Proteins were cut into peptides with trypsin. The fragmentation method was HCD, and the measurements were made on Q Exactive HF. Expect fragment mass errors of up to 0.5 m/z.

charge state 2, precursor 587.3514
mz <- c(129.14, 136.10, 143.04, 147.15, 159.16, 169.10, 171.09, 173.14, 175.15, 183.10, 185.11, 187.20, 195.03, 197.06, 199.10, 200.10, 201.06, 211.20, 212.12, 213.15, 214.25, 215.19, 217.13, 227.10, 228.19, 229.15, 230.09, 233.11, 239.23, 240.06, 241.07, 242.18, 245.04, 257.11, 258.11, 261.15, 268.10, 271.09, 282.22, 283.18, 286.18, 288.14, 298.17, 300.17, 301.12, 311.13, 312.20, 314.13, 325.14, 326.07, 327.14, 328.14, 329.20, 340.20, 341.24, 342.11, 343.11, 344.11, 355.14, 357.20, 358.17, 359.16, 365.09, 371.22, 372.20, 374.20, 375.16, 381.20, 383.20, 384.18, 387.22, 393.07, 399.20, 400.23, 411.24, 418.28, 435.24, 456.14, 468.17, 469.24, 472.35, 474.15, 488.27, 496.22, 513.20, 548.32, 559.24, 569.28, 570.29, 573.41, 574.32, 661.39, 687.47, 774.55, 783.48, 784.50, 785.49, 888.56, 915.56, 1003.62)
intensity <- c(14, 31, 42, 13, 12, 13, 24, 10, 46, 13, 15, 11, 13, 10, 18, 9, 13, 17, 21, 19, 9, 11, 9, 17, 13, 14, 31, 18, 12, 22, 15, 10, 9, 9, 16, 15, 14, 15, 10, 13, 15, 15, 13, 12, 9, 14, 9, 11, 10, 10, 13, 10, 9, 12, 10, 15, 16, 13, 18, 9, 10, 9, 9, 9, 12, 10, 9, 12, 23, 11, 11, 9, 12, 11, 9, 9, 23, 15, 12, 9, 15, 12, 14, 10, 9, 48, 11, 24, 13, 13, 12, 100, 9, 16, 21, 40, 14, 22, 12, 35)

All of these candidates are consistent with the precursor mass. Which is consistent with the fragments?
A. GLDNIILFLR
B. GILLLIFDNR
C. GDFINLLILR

Option A.

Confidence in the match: 99%
Fragment annotation:
143.04	a2
171.09	b2
175.15	y1
258.11	a3
268.10	b3-H2O
286.18	b3
288.14	y2
372.20	a4
383.20	b4-NH3
418.28	y3-NH3
435.24	y3
496.22	b5-NH3
513.20	b5
548.32	y4
661.39	y5
774.55	y6
888.56	y7
1003.62	y8